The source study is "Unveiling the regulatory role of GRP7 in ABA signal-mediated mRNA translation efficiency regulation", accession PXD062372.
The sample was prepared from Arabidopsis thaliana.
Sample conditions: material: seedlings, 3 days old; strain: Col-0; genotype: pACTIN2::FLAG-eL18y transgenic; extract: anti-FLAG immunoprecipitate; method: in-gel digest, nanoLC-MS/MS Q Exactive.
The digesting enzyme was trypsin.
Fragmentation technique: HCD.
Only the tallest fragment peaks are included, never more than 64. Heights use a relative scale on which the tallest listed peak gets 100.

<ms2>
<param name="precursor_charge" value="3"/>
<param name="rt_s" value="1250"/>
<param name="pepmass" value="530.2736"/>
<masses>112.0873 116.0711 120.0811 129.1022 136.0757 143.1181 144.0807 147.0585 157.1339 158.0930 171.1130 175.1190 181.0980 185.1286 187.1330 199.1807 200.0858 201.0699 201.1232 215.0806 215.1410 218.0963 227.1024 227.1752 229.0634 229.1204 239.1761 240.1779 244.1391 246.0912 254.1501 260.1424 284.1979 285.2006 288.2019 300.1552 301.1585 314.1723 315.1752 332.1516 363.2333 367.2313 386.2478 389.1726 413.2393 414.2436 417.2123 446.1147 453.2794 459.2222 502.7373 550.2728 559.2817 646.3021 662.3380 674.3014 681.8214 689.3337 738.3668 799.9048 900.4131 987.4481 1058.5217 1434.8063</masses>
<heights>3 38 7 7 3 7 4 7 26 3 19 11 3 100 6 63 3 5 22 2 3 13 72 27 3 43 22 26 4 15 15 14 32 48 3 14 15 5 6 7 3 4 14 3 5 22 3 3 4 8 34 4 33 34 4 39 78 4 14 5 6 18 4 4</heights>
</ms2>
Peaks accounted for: 175.1190 is y1, 674.3014 is y6, 459.2222 is y8++, 502.7373 is y9++, 559.2817 is y10++, 646.3021 is y11++, 681.8214 is y12++, 738.3668 is y13++, 227.1752 is b2, 158.0930 is y1-NH3, 900.4131 is y8-NH3, 987.4481 is y9-NH3, 550.2728 is y10-H2O++, 199.1807 is a2, 112.0873 is immonium R-NH3
Suggested sequence: LLAC(+71.04)ISSRPGQC(+57.02)GR
Confidence: highly likely
Other possibilities: n/a
Elemental formula: C64H113N23O20S2 | Monoisotopic mass: 1587.7974 Da | Error: +1.0 ppm | Bonds covered: 8 of 13 | Observed mass: 1587.799 Da | Residues whose order the peaks leave open: S7-R8, P9-G13